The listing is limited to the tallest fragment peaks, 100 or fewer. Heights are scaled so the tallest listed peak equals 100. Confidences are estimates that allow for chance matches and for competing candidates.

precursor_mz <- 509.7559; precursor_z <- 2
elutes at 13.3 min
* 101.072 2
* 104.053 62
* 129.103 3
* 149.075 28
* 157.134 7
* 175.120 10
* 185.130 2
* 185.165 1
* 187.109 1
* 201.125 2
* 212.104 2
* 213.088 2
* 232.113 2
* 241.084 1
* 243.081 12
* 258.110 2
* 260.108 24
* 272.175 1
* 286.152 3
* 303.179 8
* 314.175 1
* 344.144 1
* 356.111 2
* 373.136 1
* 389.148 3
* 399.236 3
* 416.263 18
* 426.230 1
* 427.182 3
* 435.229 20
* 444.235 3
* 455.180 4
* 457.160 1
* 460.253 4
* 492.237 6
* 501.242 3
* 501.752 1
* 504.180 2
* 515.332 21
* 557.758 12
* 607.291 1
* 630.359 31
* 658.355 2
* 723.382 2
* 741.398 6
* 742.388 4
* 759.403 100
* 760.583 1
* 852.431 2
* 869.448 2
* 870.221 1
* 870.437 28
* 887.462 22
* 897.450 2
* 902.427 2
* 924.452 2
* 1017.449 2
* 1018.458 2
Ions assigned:
175.120 y1+
303.179 y2+
416.263 y3+
515.332 y4+
630.359 y5+
759.403 y6+
887.462 y7+
444.235 y7++
260.108 b2+
389.148 b3+
504.180 b4+
286.152 y2-NH3+
399.236 y3-NH3+
741.398 y6-H2O+
869.448 y7-H2O+
870.437 y7-NH3+
435.229 y7-H2O++
243.081 b2-NH3+
232.113 a2+
501.242 precursor-NH3++
258.110 internal QE
344.144 internal EDV
373.136 internal QED
101.072 imm. Q
104.053 imm. M
Assignment: MQEDVLQR, 99%
Chemical formula: C41H71N13O15S | Theoretical neutral mass: 1017.4913 Da | Mass error: +5.8 ppm | Explained intensity: 78% | Cleavages seen: 7 of 7 | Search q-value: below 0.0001 | Protein's organism: Acididesulfobacillus acetoxydans | Measured neutral mass: 1017.497 Da
Probable co-eluting peptide: AIEVPDEDEEKPR/3 at m/z 509.59, with b2+ 185.130, y2+ 272.175, b3+ 314.175, y5+ 658.355, y7+ 902.427, y8+ 1017.449

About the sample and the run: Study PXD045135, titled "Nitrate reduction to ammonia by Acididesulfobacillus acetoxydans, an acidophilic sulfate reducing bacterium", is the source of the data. Sample source (organism): Acididesulfobacillus acetoxydans. Sample details: strain: DSM 29876; material: cells; medium: anoxic basal medium with glycerol and yeast extract; time: mid-exponential phase; treatment: sulfate as electron acceptor (20 mM sulfate). enzyme=trypsin. These are HCD spectra acquired on Orbitrap Exploris 480.